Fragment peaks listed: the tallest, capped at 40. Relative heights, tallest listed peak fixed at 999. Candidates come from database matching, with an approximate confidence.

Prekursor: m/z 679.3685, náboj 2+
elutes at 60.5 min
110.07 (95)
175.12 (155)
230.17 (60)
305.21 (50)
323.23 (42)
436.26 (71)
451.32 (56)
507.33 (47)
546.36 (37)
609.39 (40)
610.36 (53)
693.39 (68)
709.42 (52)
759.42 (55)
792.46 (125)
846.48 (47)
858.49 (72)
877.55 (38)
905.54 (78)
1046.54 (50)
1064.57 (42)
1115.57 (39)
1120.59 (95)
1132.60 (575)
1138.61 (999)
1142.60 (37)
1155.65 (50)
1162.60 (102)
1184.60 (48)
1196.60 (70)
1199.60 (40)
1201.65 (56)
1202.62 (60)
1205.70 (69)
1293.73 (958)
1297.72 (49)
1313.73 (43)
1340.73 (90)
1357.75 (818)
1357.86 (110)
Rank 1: [+304.2071]-MVGTVIM[+15.9949]MR
Match probability: 45%
Other possibilities: [+304.2071]-MVGTVIMM[+15.9949]R (prob. 40%)
Too few site-determining ions to place the modification firmly.
Peak annotations for the first candidate: y1 (175.12), whole tag (305.21), b1 (436.26), a2 (507.33), b4 (693.39), y7-CH4SO (759.42), b5 (792.46), y8-CH4SO (858.49), a6 (877.55), b6 (905.54)

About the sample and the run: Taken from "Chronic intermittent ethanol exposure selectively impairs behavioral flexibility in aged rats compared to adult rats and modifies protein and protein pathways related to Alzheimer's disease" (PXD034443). The sample was taken from Rattus norvegicus. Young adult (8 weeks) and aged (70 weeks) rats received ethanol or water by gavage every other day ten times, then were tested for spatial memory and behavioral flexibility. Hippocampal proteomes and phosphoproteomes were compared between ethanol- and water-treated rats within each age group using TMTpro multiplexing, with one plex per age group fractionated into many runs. Recorded for this sample: material: hippocampus; time: young adult (8 weeks old at start); tmt mix: ethanol gavage and water gavage rats; fraction: 14. Proteolysis: trypsin. Acquisition instrument: Q Exactive HF.